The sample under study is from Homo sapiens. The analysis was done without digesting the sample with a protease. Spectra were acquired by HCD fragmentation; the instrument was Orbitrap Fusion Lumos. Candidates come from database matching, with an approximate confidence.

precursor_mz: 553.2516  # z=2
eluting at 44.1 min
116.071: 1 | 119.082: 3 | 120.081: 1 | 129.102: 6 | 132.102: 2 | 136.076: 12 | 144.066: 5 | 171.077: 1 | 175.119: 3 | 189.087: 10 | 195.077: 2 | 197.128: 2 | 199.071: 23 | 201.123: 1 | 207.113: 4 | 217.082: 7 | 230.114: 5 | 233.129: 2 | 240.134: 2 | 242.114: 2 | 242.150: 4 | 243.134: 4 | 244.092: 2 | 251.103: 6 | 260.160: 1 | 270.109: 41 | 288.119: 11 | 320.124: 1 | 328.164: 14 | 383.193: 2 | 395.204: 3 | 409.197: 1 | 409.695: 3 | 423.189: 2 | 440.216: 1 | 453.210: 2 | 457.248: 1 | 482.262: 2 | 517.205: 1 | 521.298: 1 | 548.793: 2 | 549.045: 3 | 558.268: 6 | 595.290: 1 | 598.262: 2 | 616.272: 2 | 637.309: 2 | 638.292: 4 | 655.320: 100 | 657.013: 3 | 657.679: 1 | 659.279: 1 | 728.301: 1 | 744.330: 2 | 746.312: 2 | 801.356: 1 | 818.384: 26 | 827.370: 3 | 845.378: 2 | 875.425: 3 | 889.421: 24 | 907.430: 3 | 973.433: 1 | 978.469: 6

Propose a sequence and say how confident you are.
DTAYPYGYR, 99%

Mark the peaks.
Y immonium 136.076
y1 175.119
a2 189.087
b2-H2O 199.071
b2 217.082
b3-H2O 270.109
b3 288.119
y5++ 328.164
y3 395.204
y6++ 409.695
y4 558.268
y5-NH3 638.292
y5 655.320
y6-NH3 801.356
y6 818.384
y7 889.421
y8-NH3 973.433

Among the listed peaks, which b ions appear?
b2 and b3.

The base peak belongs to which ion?
That's y5 at m/z 655.320, in other words the last 5 residues (PYGYR), charge 1+.

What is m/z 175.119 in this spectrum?
m/z: 175.119 | Ion: y1 | Description: the last residue (R), charge 1+